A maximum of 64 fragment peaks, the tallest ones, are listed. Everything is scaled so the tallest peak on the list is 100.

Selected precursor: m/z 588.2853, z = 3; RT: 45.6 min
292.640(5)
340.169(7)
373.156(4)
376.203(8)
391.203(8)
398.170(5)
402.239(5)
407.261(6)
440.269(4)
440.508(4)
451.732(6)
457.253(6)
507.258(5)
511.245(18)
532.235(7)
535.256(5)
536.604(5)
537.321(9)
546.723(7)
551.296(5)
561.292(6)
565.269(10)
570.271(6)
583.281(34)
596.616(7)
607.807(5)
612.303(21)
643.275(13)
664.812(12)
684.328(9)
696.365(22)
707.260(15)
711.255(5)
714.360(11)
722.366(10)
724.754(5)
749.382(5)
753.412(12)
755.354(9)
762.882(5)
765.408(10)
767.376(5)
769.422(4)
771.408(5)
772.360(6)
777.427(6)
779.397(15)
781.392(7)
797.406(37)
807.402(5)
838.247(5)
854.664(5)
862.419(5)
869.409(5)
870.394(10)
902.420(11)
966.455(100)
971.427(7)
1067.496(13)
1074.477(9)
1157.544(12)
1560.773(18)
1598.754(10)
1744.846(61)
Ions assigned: 407.261 -> y3 +FLK; 722.366 -> y6 +DAE; 869.409 -> y7 +M(ox); 966.455 -> y8 +P; 1067.496 -> y9 +T; 583.281 -> b5; 696.365 -> b6 +L; 797.406 -> b7 +T; 565.269 -> b5-H2O; 340.169 -> b6-NH3++; 779.397 -> b7-H2O; 1598.754 -> b14-H2O; 511.245 -> PGQDL internal
Peptide: (cam)-KPGQDLTPM(ox)DAEFLK
Confidence in the match: doubtful, 25%
Next best: KPGQD(cam)LTPM(ox)DAEFLK (doubtful, 5%); another sequence or form (leaning, 70%)
The doubt is over which residue is modified.
Measured neutral mass: 1761.834 Da

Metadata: Protease: trypsin. The peptides were measured on timsTOF Pro.